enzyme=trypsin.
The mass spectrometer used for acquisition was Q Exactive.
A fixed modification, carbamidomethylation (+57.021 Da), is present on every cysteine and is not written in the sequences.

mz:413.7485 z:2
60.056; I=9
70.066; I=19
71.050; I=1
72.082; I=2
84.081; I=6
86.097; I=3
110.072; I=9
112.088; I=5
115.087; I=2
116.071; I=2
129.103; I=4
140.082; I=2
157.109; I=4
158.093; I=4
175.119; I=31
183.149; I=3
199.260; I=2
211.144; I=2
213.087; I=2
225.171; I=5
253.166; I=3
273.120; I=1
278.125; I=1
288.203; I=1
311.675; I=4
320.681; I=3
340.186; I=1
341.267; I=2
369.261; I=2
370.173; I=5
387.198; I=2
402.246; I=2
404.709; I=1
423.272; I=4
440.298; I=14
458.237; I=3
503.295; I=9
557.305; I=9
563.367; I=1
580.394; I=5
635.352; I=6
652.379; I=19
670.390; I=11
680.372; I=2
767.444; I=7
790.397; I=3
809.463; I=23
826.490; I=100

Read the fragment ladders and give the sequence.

The neutral mass is 825.482 Da for the 2+ precursor at m/z 413.7485.

With water plus a proton (19.018) as the starting point, the y ladder from the C-terminus reads:
y1 175.119: +156.101 = R
y3 387.198: +212.079 = a gap, perhaps D + P
y4 458.237: +71.039 = A
y5 557.305: +99.068 = V
y6 670.390: +113.085 = L/I
Intact peptide (MH+) less the final y ion: 156.10 = R

Series: b; read from: N-terminus; start: a proton (1.007):
b(n) 369.261: +368.254 = a stretch that the mass alone does not identify
b(n) 440.298: +71.037 = A
b(n) 652.379: +212.081 = a gap, perhaps D + P
Between the last b ion and the whole peptide (MH+ - H2O): 156.10 = R

Putting the steps together: RLVA[212.081]R. This is not a full sequence. Read L as L or I.

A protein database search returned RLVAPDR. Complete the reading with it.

PD accounts for the 212.081 gap (calc. 212.080).
The peptide's calculated mass is 825.482 Da.

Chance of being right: 99%
Peak labels:
- 70.066: P immonium
- 72.082: V immonium
- 86.097: L/I immonium
- 112.088: R-NH3 immonium
- 157.109: y1-H2O
- 158.093: y1-NH3
- 175.119: y1
- 253.166: b2-NH3
- 273.120: y2-NH3
- 341.267: a3
- 369.261: b3
- 370.173: y3-NH3
- 387.198: y3
- 423.272: b4-NH3
- 440.298: b4
- 458.237: y4
- 557.305: y5
- 635.352: b6-NH3
- 652.379: b6
- 670.390: y6
- 826.490: parent